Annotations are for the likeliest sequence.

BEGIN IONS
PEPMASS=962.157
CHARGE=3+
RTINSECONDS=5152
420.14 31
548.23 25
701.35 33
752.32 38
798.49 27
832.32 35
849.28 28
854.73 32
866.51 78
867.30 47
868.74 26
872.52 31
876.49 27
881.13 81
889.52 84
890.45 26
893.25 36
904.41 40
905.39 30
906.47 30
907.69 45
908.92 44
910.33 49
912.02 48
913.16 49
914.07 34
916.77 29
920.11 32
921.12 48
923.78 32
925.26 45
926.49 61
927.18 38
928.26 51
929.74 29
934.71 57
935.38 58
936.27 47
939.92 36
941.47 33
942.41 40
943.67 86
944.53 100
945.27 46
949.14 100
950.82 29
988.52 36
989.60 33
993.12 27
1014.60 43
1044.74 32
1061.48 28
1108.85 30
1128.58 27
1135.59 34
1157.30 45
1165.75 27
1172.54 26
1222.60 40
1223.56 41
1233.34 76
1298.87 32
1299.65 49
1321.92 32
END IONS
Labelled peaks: 420.14 is y4 | 832.32 is y8 | 889.52 is y9 +G | 988.52 is y10 +V | 1135.59 is y11 +F | 1061.48 is b11 | 949.14 is b20^2 | 1233.34 is b26^2 | 890.45 is y9 M+1
Possible sequences: {"GSVPGYSVNTVDTTGAGDAFVGSLLVSVSK": 0.90}
Molecular formula: C126H202N32O45 | Backbone bonds with an ion: 6 of 29 | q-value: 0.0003 | Observed mass: 2883.449 Da | Order taken from the database: G1-V11, D12-A19, S23-V26, S27-K30

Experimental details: The digestion used trypsin. These are CID spectra. MS2 resolution: low (0.5 m/z tolerance).